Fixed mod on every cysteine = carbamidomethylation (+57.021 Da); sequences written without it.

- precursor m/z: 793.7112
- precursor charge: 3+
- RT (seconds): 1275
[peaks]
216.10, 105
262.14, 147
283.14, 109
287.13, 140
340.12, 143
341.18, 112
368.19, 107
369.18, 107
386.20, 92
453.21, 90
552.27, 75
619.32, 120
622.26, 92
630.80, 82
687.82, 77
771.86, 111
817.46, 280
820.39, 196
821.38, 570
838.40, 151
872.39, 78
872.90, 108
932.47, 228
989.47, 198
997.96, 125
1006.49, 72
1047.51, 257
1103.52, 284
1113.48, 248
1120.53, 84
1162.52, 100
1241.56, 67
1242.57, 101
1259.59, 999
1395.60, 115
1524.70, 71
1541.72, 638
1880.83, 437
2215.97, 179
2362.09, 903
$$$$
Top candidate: QSAVLHSDPANPDDDGRTQLDK
Confidence in the match: 0.99
Mods: none
Calculated monoisotopic mass: 2378.1098 Da
Error: +0.8 ppm
Matched intensity: 75%
Protein match: pyridoxal 5'-phosphate synthase (SMACR_00947, A0A8S8ZPP2)
Species: Sordaria macrospora
Measured neutral mass: 2378.112 Da
Order not fixed by the main ion series: Q1-S2, S7-D8, P9-A10, G16-L20, D21-K22
Peak identities: 216.10 = b2 | 262.14 = y2 | 283.14 = PAN internal | 287.13 = b3 | 340.12 = HSD internal | 368.19 = b4-H2O | 369.18 = b4-NH3 | 386.20 = b4 | 453.21 = LHSD internal | 619.32 = b6-NH3 | 817.46 = y7 | 820.39 = b8-H2O | 821.38 = b8-NH3 | 838.40 = b8 | 872.39 = y16^2+ | 932.47 = y8 | 989.47 = b10-NH3 | 1006.49 = b10 | 1047.51 = y9 | 1103.52 = b11-NH3 | 1120.53 = b11 | 1162.52 = y10 | 1241.56 = y11-H2O | 1242.57 = y11-NH3 | 1259.59 = y11 | 1524.70 = y14-NH3 | 1541.72 = y14 | 1880.83 = y17 | 2215.97 = b21-NH3

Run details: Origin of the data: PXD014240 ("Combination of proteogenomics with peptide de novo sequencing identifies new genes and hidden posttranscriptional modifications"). The sample was obtained from Sordaria macrospora. Sample details: strain: R19027 (wild type); genotype: wild type; genome: PRJNA391581; material: mycelium; time: 7 days; medium: BMM liquid medium; method: trypsin digestion, pH 8. The peptides result from digestion with trypsin.